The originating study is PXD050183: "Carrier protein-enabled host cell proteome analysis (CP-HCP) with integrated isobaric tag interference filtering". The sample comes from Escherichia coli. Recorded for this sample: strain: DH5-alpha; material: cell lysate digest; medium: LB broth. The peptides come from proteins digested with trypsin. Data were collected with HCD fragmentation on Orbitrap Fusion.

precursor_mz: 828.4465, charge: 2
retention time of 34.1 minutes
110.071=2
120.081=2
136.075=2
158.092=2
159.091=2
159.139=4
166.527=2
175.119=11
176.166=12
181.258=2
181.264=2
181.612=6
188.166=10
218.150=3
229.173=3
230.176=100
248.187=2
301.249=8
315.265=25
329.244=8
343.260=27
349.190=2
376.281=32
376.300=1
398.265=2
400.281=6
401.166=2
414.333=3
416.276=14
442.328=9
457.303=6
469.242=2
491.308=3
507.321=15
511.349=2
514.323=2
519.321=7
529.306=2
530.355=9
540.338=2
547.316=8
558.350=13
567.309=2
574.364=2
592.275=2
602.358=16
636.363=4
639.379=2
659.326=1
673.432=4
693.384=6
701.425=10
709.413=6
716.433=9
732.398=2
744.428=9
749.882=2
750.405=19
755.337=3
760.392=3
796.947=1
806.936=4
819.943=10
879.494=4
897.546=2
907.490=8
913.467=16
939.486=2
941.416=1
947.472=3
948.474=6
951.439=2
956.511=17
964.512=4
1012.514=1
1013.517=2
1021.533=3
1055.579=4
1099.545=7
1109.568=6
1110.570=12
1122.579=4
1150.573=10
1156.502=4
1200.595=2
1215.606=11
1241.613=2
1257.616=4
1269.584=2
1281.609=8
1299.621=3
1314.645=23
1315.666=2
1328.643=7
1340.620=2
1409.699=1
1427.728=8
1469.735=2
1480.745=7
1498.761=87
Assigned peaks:
- y1, 376.281
- y2, 491.308
- y4, 709.413
- y7, 1012.514
- y8, 1109.568
- b1, 329.244
- b2, 416.276
- b3, 547.316
- b7, 947.472
- y6-H2O, 907.490
- b2-H2O, 398.265
- b3-H2O, 529.306
- a1, 301.249
- a3, 519.321
- precursor-NH3²⁺, 819.943
- immonium F, 120.081
- y7 M+1, 1013.517
What it could be:
- (tmt)-VSMPSTDAFDK(tmt), more likely than not, 80%